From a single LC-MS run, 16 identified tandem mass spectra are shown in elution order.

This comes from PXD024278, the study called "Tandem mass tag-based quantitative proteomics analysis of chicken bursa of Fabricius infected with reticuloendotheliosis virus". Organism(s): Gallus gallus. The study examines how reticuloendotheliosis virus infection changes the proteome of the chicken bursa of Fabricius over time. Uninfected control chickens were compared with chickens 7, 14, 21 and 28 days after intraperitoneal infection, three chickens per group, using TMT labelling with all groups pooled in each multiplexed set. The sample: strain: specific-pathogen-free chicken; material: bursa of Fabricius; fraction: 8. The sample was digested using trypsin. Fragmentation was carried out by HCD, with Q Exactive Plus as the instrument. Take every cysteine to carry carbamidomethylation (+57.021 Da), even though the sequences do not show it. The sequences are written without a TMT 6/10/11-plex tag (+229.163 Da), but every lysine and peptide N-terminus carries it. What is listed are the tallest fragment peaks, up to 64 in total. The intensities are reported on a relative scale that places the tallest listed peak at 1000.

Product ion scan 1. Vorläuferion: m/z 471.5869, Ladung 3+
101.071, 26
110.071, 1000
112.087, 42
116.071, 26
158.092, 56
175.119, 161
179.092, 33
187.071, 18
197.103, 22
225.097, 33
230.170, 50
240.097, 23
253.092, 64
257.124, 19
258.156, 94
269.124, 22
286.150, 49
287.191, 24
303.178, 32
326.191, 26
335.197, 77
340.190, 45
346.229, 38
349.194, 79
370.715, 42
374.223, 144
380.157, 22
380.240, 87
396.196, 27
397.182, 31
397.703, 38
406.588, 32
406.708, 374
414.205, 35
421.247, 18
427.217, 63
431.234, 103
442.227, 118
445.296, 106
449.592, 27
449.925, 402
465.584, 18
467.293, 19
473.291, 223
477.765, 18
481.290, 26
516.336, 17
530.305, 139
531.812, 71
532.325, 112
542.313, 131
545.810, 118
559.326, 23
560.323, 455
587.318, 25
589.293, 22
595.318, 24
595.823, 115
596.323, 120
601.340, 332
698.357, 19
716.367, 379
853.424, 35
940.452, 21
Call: GSVSHDAVQQR
Confidence: 99%
Error: +1.3 ppm | Bond coverage: 10 of 10
Fragment ions:
immonium Q: 101.071
immonium H: 110.071
immonium R-NH3: 112.087
y1-NH3: 158.092
y1: 175.119
int DA: 187.071
int SH-CO: 197.103
int SH: 225.097
whole tag: 230.170
int HD: 253.092
int QQ: 257.124
y2-NH3: 286.150
b1: 287.191
y2: 303.178
b5-H2O++: 340.190
a2: 346.229
b5++: 349.194
b2: 374.223
b6-H2O++: 397.703
b6++: 406.708
y3-NH3: 414.205
y7++: 427.217
y3: 431.234
b7++: 442.227
a3: 445.296
prec-H2O+++: 465.584
b3: 473.291
y4: 530.305
a4: 532.325
b4-H2O: 542.313
b4: 560.323
y5: 601.340
y6-H2O: 698.357
y6: 716.367
y7: 853.424
y8: 940.452

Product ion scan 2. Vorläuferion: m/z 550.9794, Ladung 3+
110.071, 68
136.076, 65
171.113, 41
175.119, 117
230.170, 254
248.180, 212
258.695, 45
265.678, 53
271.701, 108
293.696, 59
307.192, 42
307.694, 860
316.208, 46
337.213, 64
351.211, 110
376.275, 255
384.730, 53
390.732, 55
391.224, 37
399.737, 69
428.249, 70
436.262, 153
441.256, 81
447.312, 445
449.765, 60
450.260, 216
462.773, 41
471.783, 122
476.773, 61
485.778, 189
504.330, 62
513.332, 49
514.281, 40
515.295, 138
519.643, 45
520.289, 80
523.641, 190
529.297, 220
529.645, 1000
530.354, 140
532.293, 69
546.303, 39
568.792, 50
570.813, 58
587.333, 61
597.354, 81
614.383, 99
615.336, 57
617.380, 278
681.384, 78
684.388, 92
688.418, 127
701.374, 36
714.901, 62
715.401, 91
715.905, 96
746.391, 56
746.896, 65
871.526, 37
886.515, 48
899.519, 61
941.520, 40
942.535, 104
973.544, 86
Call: RLDSPTASM[+15.9949]AK
Confidence: 99%
Error: -0.8 ppm | Bond coverage: 8 of 10
Fragment ions:
whole tag: 230.170
b3++: 307.694
b4++: 351.211
y1: 376.275
b5-H2O++: 390.732
b5-NH3++: 391.224
b5++: 399.737
b6-H2O++: 441.256
y2: 447.312
b6++: 450.260
b7-H2O++: 476.773
b7++: 485.778
b8-H2O++: 520.289
b8++: 529.297
prec-CH4SO+++: 529.645
b3-NH3: 597.354
b3: 614.383
y4-CH4SO: 617.380
y4: 681.384
b4-NH3: 684.388
y5-CH4SO: 688.418
y7-CH4SO: 886.515
b6: 899.519
y8-CH4SO: 973.544

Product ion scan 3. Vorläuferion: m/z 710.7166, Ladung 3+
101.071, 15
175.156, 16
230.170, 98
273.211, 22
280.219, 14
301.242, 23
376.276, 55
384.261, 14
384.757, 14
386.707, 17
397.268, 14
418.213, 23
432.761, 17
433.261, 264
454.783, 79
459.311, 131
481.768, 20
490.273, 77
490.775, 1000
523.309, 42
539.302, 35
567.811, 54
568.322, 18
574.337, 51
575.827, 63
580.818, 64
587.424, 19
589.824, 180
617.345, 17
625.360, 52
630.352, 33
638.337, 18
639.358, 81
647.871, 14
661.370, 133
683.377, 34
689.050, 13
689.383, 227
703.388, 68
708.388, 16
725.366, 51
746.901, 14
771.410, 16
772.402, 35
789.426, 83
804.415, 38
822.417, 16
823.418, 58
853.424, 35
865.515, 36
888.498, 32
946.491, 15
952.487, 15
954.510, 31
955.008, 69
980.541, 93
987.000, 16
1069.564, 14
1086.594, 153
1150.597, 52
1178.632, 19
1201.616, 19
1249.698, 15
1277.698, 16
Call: KYDDPTVQSDM[+15.9949]K
Confidence: 99%
Error: -0.2 ppm | Bond coverage: 10 of 11
Fragment ions:
immonium Q: 101.071
whole tag: 230.170
y1: 376.276
y5-H2O++: 418.213
b3++: 433.261
y2-CH4SO: 459.311
b4-H2O++: 481.768
b4++: 490.775
y2: 523.309
b5++: 539.302
y3-CH4SO: 574.337
b6-H2O++: 580.818
b1: 587.424
b6++: 589.824
b7-H2O++: 630.352
y3: 638.337
b7++: 639.358
y4-CH4SO: 661.370
prec-CH4SO+++: 689.383
b8++: 703.388
y4: 725.366
b9++: 746.901
y5-CH4SO: 789.426
b10++: 804.415
y5: 853.424
b3: 865.515
y6-CH4SO: 888.498
y6: 952.487
b4: 980.541
y8-CH4SO: 1086.594
y8: 1150.597
b6: 1178.632
y9-CH4SO: 1201.616
b7: 1277.698

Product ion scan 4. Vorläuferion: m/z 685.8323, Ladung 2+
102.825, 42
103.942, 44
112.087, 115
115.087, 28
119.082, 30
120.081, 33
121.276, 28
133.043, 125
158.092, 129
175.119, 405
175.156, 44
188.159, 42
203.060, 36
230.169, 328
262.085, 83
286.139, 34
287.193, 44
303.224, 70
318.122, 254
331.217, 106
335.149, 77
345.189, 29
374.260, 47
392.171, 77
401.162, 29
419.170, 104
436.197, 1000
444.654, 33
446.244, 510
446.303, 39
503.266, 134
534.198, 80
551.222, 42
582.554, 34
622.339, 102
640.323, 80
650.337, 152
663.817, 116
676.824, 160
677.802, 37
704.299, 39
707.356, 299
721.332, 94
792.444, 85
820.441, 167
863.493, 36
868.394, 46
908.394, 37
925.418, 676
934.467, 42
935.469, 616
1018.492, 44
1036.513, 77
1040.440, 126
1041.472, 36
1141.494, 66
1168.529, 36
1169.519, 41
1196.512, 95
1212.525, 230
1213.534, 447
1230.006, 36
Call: TDGFGLDTCR
Confidence: 99%
Error: +0.1 ppm | Bond coverage: 9 of 9 | Protein: Calpain small subunit (O42134)
Fragment ions:
immonium R-NH3: 112.087
immonium F: 120.081
immonium C(cam): 133.043
y1-NH3: 158.092
y1: 175.119
whole tag: 230.169
int TC: 262.085
int GLD: 286.139
a1: 303.224
y2-NH3: 318.122
b1: 331.217
y2: 335.149
y3-NH3: 419.170
y3: 436.197
b2: 446.244
b3: 503.266
y4-NH3: 534.198
y4: 551.222
a4: 622.339
b4: 650.337
prec-H2O++: 676.824
y6-NH3: 704.299
b5: 707.356
y6: 721.332
a6: 792.444
b6: 820.441
y7: 868.394
y8-NH3: 908.394
y8: 925.418
b7: 935.469
b8: 1036.513
y9: 1040.440

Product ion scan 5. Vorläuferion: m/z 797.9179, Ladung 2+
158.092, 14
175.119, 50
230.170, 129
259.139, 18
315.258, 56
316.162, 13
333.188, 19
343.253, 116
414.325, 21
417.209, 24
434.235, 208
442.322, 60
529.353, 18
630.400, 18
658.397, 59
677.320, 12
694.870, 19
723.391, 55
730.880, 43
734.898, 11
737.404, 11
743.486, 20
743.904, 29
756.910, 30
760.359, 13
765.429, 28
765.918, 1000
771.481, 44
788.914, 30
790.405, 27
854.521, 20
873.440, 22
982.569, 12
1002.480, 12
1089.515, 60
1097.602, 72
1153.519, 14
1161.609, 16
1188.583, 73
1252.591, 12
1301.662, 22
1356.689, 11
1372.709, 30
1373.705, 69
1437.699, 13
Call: LVSELM[+15.9949]QDTGTR
Confidence: 99%
Error: -1.4 ppm | Bond coverage: 9 of 11 | Protein: Vigilin (HDLBP, P81021)
Fragment ions:
y1-NH3: 158.092
y1: 175.119
whole tag: 230.170
y2-NH3: 259.139
a1: 315.258
y3-NH3: 316.162
y3: 333.188
b1: 343.253
a2: 414.325
y4-NH3: 417.209
y4: 434.235
b2: 442.322
b3: 529.353
a4: 630.400
b4: 658.397
y6: 677.320
a5: 743.486
y7-CH4SO: 760.359
prec-CH4SO++: 765.918
b5: 771.481
prec-H2O++: 788.914
b6-CH4SO: 854.521
y8-CH4SO: 873.440
b7-CH4SO: 982.569
y9-CH4SO: 1002.480
y10-CH4SO: 1089.515
b8-CH4SO: 1097.602
y10: 1153.519
b8: 1161.609
y11-CH4SO: 1188.583
y11: 1252.591
b10-H2O: 1301.662

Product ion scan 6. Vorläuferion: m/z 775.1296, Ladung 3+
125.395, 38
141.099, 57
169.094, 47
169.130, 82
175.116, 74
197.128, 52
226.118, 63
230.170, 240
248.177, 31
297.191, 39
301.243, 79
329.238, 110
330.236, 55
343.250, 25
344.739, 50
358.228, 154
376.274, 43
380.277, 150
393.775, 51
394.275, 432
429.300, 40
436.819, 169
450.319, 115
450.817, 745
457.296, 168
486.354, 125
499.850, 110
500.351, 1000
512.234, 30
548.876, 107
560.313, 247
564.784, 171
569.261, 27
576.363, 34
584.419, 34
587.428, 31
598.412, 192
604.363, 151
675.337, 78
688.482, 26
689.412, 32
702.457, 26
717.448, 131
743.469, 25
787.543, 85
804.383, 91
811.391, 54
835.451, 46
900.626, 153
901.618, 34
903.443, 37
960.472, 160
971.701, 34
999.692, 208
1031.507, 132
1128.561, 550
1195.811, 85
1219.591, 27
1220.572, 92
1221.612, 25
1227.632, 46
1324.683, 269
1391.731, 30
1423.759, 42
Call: KTVIVPVPAGVEDGQTVR
Confidence: 99%
Error: -0.3 ppm | Bond coverage: 13 of 17 | Protein: DnaJ homolog subfamily A member 3, mitochondrial (DNAJA3, A0A8V0YYQ0)
Fragment ions:
int VP: 197.128
int PAG: 226.118
whole tag: 230.170
b2++: 344.739
b3++: 394.275
b4++: 450.817
b5++: 500.351
b6++: 548.876
y5: 560.313
y11++: 564.784
b1: 587.428
b7++: 598.412
y6: 675.337
b10-NH3++: 702.457
b3: 787.543
y7: 804.383
b4: 900.626
y8: 903.443
y9: 960.472
a5: 971.701
b5: 999.692
y10: 1031.507
y11: 1128.561
b7: 1195.811
y12: 1227.632
y13: 1324.683
y14: 1423.759

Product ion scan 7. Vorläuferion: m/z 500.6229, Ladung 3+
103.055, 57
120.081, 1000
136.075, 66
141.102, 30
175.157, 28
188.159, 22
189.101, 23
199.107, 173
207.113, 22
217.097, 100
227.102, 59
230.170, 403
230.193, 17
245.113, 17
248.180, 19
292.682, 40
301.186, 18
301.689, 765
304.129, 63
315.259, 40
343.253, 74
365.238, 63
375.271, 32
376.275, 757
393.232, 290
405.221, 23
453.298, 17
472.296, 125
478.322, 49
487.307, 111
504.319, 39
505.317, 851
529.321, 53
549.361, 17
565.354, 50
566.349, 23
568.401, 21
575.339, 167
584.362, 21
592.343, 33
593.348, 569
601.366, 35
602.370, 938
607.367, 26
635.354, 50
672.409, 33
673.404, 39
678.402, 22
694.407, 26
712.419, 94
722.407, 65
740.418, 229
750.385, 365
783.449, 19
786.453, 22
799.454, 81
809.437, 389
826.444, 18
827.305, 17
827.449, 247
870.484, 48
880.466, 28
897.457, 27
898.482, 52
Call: YLSFSAPEK
Confidence: 99%
Error: +2.1 ppm | Bond coverage: 7 of 8 | Protein: non-specific serine/threonine protein kinase (PAK2, E1BS97)
Fragment ions:
immonium F: 120.081
immonium Y: 136.075
int PE-CO: 199.107
int PE: 227.102
whole tag: 230.170
y3-H2O++: 292.682
y3++: 301.689
a1: 365.238
y1: 376.275
b1: 393.232
a2: 478.322
y2-H2O: 487.307
y2: 505.317
a3: 565.354
b3-H2O: 575.339
y3-H2O: 584.362
b3: 593.348
y3: 602.370
y4: 673.404
a4: 712.419
b4-H2O: 722.407
b4: 740.418
a5: 799.454
b5-H2O: 809.437
b5: 827.449
b6: 898.482

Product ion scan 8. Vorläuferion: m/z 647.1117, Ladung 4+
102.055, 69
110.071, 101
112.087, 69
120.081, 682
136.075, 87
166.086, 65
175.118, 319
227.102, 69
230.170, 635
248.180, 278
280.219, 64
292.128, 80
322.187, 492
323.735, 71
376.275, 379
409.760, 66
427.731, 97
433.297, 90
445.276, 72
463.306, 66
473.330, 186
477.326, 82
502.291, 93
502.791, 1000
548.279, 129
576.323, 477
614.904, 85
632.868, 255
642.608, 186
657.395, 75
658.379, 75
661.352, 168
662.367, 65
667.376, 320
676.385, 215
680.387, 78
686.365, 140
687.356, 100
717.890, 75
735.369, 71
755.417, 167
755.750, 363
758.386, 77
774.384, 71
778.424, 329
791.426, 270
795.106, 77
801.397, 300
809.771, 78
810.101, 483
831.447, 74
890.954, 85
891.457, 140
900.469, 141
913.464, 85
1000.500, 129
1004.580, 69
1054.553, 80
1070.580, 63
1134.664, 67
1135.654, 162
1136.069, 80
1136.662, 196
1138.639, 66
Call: KSSGADFISFGLVGGRPEFR
Confidence: 99%
Error: +0.4 ppm | Bond coverage: 10 of 19
Fragment ions:
immonium E: 102.055
immonium R-NH3: 112.087
immonium F: 120.081
y1: 175.118
int PE: 227.102
whole tag: 230.170
int SFG: 292.128
y2: 322.187
b4++: 409.760
b5++: 445.276
b6++: 502.791
y4: 548.279
b7++: 576.323
b8++: 632.868
prec-H2O++++: 642.608
y12++: 661.352
b9-H2O++: 667.376
b9++: 676.385
y5-H2O: 686.365
y5-NH3: 687.356
y13++: 717.890
b18+++: 755.417
b18+++ M+1: 755.750
b11++: 778.424
y14++: 791.426
y7-NH3: 801.397
y8-NH3: 900.469
b6: 1004.580
y10-NH3: 1070.580

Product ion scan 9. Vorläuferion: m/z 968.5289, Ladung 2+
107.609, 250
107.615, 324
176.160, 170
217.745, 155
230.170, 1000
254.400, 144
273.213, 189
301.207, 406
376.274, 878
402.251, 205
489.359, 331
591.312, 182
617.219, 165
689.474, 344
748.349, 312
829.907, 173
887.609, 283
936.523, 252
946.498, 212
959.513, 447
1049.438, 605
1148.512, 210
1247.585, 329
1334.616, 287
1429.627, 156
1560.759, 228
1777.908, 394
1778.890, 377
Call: ATGCEGEDVVSLLK
Confidence: 99%
Error: +2.3 ppm | Bond coverage: 9 of 13 | Protein: Hexokinase-2 (HK2, A0A8V0ZAR2)
Fragment ions:
whole tag: 230.170
a1: 273.213
b1: 301.207
y1: 376.274
b2: 402.251
y2: 489.359
y4: 689.474
b5: 748.349
y6: 887.609
prec-H2O++: 959.513
b8: 1049.438
b9: 1148.512
b10: 1247.585
b11: 1334.616
b13: 1560.759

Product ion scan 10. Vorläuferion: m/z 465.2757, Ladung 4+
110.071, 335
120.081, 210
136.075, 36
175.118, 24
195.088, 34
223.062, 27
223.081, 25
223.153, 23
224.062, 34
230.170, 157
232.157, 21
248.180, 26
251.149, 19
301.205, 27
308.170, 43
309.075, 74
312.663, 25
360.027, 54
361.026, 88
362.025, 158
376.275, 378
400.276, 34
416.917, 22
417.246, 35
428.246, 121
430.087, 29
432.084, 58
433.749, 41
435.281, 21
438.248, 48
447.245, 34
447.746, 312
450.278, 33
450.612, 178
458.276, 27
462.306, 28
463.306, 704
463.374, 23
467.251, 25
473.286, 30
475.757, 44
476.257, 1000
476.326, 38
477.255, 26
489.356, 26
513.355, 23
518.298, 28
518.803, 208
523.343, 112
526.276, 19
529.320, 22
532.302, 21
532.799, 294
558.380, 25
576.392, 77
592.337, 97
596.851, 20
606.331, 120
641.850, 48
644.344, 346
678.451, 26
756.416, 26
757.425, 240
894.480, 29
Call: AVEDIHGLFALSK
Confidence: 99%
Error: -1.6 ppm | Bond coverage: 12 of 12 | Protein: Eukaryotic translation initiation factor 3 subunit A (EIF3A, A0A8V0XE72)
Fragment ions:
immonium H: 110.071
immonium F: 120.081
int HG: 195.088
y2-H2O++: 223.153
whole tag: 230.170
y2++: 232.157
int IH: 251.149
b1: 301.205
int IHG: 308.170
y1: 376.275
b2: 400.276
b6++: 447.746
y2: 463.306
b7-H2O++: 467.251
b7++: 476.257
b3: 529.320
b8++: 532.799
y3-H2O: 558.380
y3: 576.392
b9++: 606.331
b10++: 641.850
b4: 644.344
b5: 757.425
b6: 894.480

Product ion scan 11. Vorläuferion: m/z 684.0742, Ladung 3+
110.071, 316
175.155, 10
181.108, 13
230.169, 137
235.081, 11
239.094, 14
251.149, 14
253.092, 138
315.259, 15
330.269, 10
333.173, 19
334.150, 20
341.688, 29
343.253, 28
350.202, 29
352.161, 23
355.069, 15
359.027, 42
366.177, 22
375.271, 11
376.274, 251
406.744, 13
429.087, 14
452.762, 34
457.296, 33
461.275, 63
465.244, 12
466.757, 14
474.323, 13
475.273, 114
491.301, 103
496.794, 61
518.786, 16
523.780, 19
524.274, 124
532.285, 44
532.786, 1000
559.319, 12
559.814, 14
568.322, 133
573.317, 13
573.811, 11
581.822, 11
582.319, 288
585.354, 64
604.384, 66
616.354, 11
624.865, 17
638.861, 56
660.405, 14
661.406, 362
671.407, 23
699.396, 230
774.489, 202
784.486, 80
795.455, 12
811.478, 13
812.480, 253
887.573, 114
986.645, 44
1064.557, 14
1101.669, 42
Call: LNQNLHDVLLGLDK
Confidence: 99%
Error: +1.0 ppm | Bond coverage: 13 of 13
Fragment ions:
immonium H: 110.071
whole tag: 230.169
int LH: 251.149
int HD: 253.092
a1: 315.259
b1: 343.253
int HDV: 352.161
int LHD: 366.177
y1: 376.274
b2: 457.296
int LHDV: 465.244
b6-NH3++: 466.757
b6++: 475.273
y2: 491.301
b7-H2O++: 523.780
b7-NH3++: 524.274
b7++: 532.786
b3-NH3: 568.322
b8-H2O++: 573.317
b8-NH3++: 573.811
b8++: 582.319
b3: 585.354
y3: 604.384
b9++: 638.861
y4: 661.406
b4: 699.396
y5: 774.489
a5: 784.486
b5-NH3: 795.455
b5: 812.480
y6: 887.573
y7: 986.645
b7: 1064.557
y8: 1101.669

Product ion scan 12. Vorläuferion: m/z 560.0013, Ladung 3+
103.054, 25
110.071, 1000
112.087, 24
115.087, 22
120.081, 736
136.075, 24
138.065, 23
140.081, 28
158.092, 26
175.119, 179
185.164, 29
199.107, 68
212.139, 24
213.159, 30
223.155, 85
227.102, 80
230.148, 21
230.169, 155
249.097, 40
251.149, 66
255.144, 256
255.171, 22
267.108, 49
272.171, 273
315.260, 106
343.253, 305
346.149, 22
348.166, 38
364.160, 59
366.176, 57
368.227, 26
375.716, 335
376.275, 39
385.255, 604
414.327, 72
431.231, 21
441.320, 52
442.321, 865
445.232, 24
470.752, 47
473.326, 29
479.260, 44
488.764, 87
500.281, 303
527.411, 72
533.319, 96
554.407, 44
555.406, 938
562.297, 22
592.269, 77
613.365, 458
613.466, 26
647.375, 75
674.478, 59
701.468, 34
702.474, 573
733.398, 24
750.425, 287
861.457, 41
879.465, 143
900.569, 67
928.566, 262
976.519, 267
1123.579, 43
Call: IVIFPEHLDIPR
Confidence: 99%
Error: +0.2 ppm | Bond coverage: 11 of 11 | Protein: Ubiquitin carboxyl-terminal hydrolase (USP5, A0A8V0ZUX9)
Fragment ions:
immonium H: 110.071
immonium R-NH3: 112.087
immonium F: 120.081
y1-NH3: 158.092
y1: 175.119
int VI-CO: 185.164
int PE-CO: 199.107
int VI: 213.159
int HL-CO: 223.155
int PE: 227.102
whole tag: 230.169
int EH-H2O: 249.097
int HL: 251.149
y2-NH3: 255.144
int EH: 267.108
y2: 272.171
a1: 315.260
b1: 343.253
int PEH-H2O: 346.149
int PEH: 364.160
int HLD: 366.176
y3-NH3: 368.227
y6++: 375.716
y3: 385.255
a2: 414.327
y7-H2O++: 431.231
b2: 442.321
int HLDI: 479.260
y8++: 488.764
y4: 500.281
a3: 527.411
b7++: 533.319
b3: 555.406
y9++: 562.297
int PEHLD: 592.269
y5: 613.365
b9++: 647.375
a4: 674.478
b4: 702.474
y6-NH3: 733.398
y6: 750.425
y7-H2O: 861.457
y7: 879.465
a6: 900.569
b6: 928.566
y8: 976.519
y9: 1123.579

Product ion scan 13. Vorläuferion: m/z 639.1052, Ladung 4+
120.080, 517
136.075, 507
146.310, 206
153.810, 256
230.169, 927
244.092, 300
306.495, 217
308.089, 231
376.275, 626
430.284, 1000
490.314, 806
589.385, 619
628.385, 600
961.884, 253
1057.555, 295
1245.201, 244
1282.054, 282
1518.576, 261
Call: SIPTVSENLENFYLQVNK
Confidence: 90%
Error: +1.0 ppm | Bond coverage: 5 of 17 | Protein: Lumican (LUM, P51890)
Fragment ions:
immonium F: 120.080
immonium Y: 136.075
whole tag: 230.169
int EN: 244.092
y1: 376.275
b2: 430.284
y2: 490.314
y3: 589.385
b4: 628.385

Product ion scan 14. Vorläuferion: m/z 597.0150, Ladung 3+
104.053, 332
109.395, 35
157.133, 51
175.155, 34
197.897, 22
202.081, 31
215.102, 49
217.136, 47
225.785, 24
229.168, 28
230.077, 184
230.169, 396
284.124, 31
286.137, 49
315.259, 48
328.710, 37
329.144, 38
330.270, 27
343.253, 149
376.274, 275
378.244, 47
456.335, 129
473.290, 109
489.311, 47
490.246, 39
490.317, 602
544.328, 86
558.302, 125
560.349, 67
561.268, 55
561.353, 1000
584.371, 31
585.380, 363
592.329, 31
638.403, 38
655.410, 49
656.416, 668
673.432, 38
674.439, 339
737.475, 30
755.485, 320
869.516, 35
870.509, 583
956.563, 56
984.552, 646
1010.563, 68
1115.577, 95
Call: LIEAVDNMLANK
Confidence: 99%
Error: +0.6 ppm | Bond coverage: 11 of 11 | Protein: EH domain containing 4 (EHD4, F1NV47)
Fragment ions:
immonium M: 104.053
int DN-CO: 202.081
int VD: 215.102
int DN: 230.077
whole tag: 230.169
int AVD: 286.137
a1: 315.259
int VDN: 329.144
b1: 343.253
y1: 376.274
b2: 456.335
y2-NH3: 473.290
y2: 490.317
y3-NH3: 544.328
y8-H2O++: 558.302
y3: 561.353
b3: 585.380
b4-H2O: 638.403
b4: 656.416
y4: 674.439
b5-H2O: 737.475
b5: 755.485
b6: 870.509
a7: 956.563
b7: 984.552

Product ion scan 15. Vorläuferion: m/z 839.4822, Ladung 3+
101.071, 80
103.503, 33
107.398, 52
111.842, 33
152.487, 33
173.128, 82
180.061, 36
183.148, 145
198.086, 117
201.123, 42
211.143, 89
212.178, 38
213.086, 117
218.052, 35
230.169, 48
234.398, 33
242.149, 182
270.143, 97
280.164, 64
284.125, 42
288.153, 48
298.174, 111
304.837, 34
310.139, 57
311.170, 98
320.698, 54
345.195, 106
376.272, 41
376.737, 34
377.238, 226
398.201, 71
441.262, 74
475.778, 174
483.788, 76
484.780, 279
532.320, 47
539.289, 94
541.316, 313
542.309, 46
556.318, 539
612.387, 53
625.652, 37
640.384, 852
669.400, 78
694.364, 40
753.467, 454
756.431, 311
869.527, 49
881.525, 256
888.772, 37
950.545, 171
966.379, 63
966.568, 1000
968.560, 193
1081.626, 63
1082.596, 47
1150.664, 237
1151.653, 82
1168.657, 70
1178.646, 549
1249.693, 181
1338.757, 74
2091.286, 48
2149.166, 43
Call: DPVVLQSLSVAPDPISIPGNLR
Confidence: 99%
Error: +1.4 ppm | Bond coverage: 12 of 21 | Protein: Ganglioside GM2 activator (GM2A, A0A8V0Z086)
Fragment ions:
immonium Q: 101.071
int SL-CO: 173.128
int PI-CO: 183.148
int SL: 201.123
int PI: 211.143
int PD: 213.086
whole tag: 230.169
int LQ: 242.149
int SLS-H2O: 270.143
int PIS-H2O: 280.164
int APD: 284.125
int SLS: 288.153
int PIS: 298.174
int PDP: 310.139
b1: 345.195
y9++: 483.788
y5-NH3: 539.289
b3: 541.316
y5: 556.318
a4: 612.387
b4: 640.384
y6: 669.400
b5: 753.467
y7: 756.431
b6: 881.525
b7-H2O: 950.545
y9: 966.568
b7: 968.560
b9-H2O: 1150.664
b9-NH3: 1151.653
y11: 1178.646
y12: 1249.693

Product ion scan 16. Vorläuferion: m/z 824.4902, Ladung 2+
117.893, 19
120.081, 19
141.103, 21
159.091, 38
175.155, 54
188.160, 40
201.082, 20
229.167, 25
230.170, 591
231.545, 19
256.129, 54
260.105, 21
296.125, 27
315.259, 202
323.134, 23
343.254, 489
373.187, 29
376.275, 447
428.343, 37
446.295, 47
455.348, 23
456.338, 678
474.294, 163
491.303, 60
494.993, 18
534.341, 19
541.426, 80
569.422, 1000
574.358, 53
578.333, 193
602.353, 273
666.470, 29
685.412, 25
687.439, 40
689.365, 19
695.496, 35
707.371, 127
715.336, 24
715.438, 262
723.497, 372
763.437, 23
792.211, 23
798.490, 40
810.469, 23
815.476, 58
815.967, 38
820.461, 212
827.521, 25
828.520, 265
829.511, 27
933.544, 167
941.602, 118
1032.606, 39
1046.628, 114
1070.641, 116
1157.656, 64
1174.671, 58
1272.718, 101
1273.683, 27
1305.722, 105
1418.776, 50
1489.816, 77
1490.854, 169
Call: LMQLLLESDK
Confidence: 99%
Error: -1.5 ppm | Bond coverage: 9 of 9 | Protein: GCN1 activator of EIF2AK4 (GCN1, A0A8V0ZCN4)
Fragment ions:
whole tag: 230.170
int MQ: 260.105
a1: 315.259
b1: 343.254
int MQL: 373.187
y1: 376.275
a2: 446.295
b2: 474.294
y2: 491.303
a3: 574.358
y3: 578.333
b3: 602.353
a4: 687.439
y4-H2O: 689.365
y4: 707.371
b4: 715.438
prec-H2O++: 815.476
y5: 820.461
b5: 828.520
y6: 933.544
b6: 941.602
y7: 1046.628
b7: 1070.641
y8-NH3: 1157.656
b9: 1272.718
y9: 1305.722